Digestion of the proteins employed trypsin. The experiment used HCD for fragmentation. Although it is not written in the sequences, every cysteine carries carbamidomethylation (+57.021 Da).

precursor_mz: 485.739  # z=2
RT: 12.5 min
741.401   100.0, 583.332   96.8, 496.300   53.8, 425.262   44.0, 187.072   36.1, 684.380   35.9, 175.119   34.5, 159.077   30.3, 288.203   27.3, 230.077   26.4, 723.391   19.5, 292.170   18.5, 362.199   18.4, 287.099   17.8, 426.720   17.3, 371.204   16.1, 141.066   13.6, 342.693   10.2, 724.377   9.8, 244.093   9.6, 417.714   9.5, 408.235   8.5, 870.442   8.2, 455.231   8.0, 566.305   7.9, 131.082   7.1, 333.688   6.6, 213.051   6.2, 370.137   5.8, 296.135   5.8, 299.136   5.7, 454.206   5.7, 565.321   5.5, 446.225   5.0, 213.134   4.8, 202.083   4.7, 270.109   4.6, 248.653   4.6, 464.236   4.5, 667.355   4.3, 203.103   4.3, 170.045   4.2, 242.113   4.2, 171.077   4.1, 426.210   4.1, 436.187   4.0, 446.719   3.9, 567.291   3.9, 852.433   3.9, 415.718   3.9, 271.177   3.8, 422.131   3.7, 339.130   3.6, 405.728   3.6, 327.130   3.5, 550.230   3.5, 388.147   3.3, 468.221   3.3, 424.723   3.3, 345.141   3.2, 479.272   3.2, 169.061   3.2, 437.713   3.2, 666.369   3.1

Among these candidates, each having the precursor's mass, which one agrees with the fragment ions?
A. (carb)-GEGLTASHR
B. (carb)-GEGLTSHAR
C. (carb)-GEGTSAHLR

C, which is (carb)-GEGTSAHLR. Matched b and y ions per candidate: 8 for A, 8 for B and 15 for C.

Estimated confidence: 99%
Fragment matches: 741.401 -> y7 | 583.332 -> y5 | 496.300 -> y4 | 425.262 -> y3 | 187.072 -> internal EG | 684.380 -> y6 | 175.119 -> y1 | 159.077 -> internal GT | 288.203 -> y2 | 230.077 -> b2 | 723.391 -> y7-H2O | 292.170 -> y5 2+ | 362.199 -> y7-H2O 2+ | 287.099 -> b3 | 426.720 -> y8-H2O 2+ | 371.204 -> y7 2+ | 141.066 -> internal GT-H2O | 342.693 -> y6 2+ | 724.377 -> y7-NH3 | 408.235 -> y3-NH3 | 870.442 -> y8 | 566.305 -> y5-NH3 | 131.082 -> internal GT-CO | 333.688 -> y6-H2O 2+ | 370.137 -> b4-H2O | 296.135 -> internal SAH | 565.321 -> y5-H2O | 202.083 -> a2 | 248.653 -> y4 2+ | 667.355 -> y6-NH3 | 852.433 -> y8-H2O | 271.177 -> y2-NH3 | 388.147 -> b4 | 479.272 -> y4-NH3 | 169.061 -> internal EG-H2O | 666.369 -> y6-H2O